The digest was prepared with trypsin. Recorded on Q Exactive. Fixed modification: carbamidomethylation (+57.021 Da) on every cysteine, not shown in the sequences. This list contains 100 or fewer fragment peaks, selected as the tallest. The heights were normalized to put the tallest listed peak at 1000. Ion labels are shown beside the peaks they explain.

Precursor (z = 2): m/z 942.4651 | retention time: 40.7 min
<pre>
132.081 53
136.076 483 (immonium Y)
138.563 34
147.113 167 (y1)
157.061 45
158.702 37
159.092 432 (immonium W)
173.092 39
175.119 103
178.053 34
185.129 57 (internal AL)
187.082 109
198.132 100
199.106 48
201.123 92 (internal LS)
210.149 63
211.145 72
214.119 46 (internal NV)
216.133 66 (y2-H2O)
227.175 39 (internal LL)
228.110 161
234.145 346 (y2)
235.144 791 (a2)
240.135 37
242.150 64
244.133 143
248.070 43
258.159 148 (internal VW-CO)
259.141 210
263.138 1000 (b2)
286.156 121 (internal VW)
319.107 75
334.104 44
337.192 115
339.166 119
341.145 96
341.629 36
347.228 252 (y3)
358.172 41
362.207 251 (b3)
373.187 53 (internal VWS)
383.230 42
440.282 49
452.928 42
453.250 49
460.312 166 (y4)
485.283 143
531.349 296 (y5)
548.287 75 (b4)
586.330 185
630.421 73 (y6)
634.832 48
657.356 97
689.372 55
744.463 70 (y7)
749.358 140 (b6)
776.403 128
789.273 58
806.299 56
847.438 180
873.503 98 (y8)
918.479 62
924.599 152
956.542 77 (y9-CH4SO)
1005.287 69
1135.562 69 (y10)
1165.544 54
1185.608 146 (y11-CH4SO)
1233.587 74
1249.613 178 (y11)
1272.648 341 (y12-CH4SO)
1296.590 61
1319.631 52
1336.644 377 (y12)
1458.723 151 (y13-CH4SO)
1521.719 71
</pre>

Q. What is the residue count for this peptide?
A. A total of 16 residues.

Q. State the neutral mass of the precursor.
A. That works out to 1882.916 Da: (m/z − 1.00728) × 2.

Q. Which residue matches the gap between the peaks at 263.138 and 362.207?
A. A residue mass of 99.068, that of valine (V), matches the observed gap of 99.069.

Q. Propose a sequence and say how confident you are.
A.
  YVVWSNDM[Oxidation]ENVALLSK (near certain)

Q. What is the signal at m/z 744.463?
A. m/z 744.463 corresponds to y7, i.e. the last 7 residues (NVALLSK), charge 1+.

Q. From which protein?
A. Coatomer subunit alpha (LOC112283206, A9SK16, Physcomitrium patens), residues 496 to 511.